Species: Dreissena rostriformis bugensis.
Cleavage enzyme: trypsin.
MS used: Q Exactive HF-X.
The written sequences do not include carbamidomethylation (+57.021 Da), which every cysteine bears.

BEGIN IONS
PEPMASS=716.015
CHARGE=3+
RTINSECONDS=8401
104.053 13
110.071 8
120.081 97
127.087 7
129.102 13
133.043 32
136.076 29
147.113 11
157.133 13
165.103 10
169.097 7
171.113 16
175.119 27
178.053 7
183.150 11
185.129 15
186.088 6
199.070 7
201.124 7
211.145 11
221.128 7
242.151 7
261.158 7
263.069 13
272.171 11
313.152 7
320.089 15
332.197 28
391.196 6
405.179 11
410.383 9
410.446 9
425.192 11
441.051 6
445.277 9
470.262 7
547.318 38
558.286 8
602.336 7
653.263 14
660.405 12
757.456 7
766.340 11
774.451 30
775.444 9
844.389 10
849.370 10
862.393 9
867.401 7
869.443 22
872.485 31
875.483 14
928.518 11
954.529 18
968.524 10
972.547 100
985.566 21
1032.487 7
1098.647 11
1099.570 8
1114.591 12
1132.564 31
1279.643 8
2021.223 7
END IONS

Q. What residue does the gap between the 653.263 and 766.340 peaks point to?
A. Spacing 113.077 -> leucine or isoleucine (L/I), residue mass 113.084.

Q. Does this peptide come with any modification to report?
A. Yes, report oxidation on M1.

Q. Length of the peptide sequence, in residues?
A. The peptide has 19 residues.

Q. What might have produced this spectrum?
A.
1. M[+15.9949]DGLGYLTFCPTNLGTTLR [99%]

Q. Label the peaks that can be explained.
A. 104.053 [M immonium] | 120.081 [F immonium] | 133.043 [C(cam) immonium] | 136.076 [Y immonium] | 171.113 [int. GL] | 175.119 [y1] | 199.070 [b2-64] | 263.069 [b2] | 313.152 [int. PTN] | 320.089 [b3] | 391.196 [int. GLGY] | 547.318 [y5] | 558.286 [y10-17(2+)] | 653.263 [b6] | 660.405 [y6] | 766.340 [b7] | 774.451 [y7] | 849.370 [b8-18] | 867.401 [b8] | 875.483 [y8] | 954.529 [y9-18] | 972.547 [y9] | 1132.564 [y10] | 1279.643 [y11]

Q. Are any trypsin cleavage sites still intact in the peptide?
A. Count: 0.